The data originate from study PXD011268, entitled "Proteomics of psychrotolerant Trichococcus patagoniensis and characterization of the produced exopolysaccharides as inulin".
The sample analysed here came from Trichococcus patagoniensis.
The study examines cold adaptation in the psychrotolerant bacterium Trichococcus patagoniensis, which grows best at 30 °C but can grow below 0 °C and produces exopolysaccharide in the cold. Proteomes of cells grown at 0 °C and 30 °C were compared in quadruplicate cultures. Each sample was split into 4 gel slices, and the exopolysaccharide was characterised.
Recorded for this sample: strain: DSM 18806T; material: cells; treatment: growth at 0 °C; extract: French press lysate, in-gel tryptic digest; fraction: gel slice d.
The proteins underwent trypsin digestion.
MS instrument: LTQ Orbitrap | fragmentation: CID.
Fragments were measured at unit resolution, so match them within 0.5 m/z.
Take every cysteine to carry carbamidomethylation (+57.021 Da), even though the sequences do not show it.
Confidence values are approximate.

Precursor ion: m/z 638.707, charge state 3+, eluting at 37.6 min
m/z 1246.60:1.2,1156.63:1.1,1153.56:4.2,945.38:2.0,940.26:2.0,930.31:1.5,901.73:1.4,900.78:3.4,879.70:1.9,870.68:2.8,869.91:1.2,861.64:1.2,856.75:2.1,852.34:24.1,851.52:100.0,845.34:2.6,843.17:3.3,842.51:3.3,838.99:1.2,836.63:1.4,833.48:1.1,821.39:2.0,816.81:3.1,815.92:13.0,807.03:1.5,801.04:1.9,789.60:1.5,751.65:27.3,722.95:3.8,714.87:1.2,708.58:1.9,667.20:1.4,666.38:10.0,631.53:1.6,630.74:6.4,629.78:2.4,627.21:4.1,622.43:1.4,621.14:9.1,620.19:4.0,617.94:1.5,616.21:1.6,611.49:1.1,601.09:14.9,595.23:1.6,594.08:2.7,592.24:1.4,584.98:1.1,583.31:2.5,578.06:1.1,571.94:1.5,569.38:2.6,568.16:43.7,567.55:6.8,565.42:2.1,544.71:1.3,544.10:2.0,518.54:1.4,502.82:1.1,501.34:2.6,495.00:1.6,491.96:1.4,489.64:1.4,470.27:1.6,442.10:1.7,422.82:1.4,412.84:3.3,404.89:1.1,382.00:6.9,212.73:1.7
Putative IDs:
* LVAEGIAKQLENRVAFR: firm
Calculated mass: 1913.0847 Da
Matched intensity: 63%
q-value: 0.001
Protein match: Small ribosomal subunit protein uS3 (rpsC, A0A2T5IP89)
Residues: 114-130
Neutral mass: 1913.099 Da
Order not fixed by the main ion series: K8-E11, N12-F16
Fragment ions:
y15^2: 851.52
y15^3 or b11-H2O^2: 568.16
y13^2: 751.65
y16^3: 601.09
y14^2: 815.92
y11^2: 666.38
y6^2: 382.00
y10^2: 630.74
y12^2: 722.95
y15-H2O^2: 842.51
b16^2: 870.68
b6: 583.31
b6-H2O: 565.42